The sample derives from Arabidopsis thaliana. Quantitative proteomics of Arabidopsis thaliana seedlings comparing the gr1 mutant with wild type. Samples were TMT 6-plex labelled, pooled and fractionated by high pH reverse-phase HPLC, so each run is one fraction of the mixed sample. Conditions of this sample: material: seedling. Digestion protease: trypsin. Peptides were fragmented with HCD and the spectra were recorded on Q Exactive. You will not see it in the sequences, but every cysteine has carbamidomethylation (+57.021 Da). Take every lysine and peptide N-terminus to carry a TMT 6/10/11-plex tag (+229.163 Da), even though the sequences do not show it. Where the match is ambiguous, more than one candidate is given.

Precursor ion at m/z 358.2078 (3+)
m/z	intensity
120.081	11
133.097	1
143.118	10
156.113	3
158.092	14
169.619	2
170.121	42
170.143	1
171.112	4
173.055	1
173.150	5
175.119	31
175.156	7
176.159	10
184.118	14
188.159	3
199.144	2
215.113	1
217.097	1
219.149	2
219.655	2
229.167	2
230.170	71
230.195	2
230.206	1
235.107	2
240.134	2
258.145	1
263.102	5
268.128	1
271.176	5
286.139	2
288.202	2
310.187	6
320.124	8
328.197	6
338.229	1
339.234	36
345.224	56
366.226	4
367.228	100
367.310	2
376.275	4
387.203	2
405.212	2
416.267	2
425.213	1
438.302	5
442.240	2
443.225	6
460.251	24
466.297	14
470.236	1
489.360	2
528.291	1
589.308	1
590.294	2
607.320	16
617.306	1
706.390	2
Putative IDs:
1. HVFDGLR: 99%
Modified residues: only the fixed ones; Chemical formula: C46[13C]4H78N13[15N]O12; Calculated monoisotopic mass: 1071.6028 Da; Share of listed intensity explained: 79%; Observed mass: 1071.602 Da
Peak labels:
ion	m/z
y1	175.12
y2	288.20
y3	345.22
y4	460.25
y5	607.32
y6	706.39
b1	367.23
b1++	184.12
b2	466.30
y1-NH3	158.09
y2-NH3	271.18
y3-NH3	328.20
y4-H2O	442.24
y4-NH3	443.23
y5-H2O	589.31
y5-NH3	590.29
a1	339.23
a2	438.30
internal GL-CO	143.12
internal GL	171.11
internal DG	173.06
internal FD-CO	235.11
internal FD	263.10
internal DGL	286.14
internal FDG	320.12
immonium F	120.08
cleaved tag	230.17